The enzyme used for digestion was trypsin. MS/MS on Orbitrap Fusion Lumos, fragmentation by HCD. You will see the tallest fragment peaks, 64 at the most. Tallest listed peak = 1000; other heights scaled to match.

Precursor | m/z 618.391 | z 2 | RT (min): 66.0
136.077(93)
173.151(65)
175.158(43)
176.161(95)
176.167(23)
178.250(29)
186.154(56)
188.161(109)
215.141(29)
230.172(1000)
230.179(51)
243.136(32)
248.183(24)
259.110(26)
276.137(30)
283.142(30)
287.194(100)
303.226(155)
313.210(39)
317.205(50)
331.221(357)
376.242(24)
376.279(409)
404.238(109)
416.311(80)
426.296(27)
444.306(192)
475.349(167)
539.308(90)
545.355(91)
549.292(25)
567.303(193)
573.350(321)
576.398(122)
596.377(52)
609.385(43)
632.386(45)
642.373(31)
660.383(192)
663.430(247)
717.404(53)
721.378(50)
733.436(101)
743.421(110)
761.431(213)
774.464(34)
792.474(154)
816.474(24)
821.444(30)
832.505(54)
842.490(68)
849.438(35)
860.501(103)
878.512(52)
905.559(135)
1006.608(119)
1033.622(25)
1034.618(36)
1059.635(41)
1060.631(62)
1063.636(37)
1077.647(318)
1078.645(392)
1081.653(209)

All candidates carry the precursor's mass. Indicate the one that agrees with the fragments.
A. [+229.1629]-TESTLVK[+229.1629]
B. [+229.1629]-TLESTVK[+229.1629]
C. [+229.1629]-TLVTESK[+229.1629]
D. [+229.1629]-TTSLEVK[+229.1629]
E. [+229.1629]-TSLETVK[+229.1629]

Best fit: B
Matching the b and y ions to the spectrum gives 6 for A, 12 for B, 6 for C, 7 for D and 8 for E.

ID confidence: 99%
Peak labels: 215.141 (internal-LE-CO); 230.172 (intact tag); 243.136 (internal-LE); 303.226 (a1); 331.221 (b1); 376.279 (y1); 416.311 (a2); 426.296 (b2-H2O); 444.306 (b2); 475.349 (y2); 545.355 (a3); 573.350 (b3); 576.398 (y3); 609.385 (precursor-H2O++); 632.386 (a4); 642.373 (b4-H2O); 660.383 (b4); 663.430 (y4); 733.436 (a5); 743.421 (b5-H2O); 761.431 (b5); 774.464 (y5-H2O); 792.474 (y5); 832.505 (a6); 842.490 (b6-H2O); 860.501 (b6); 905.559 (y6)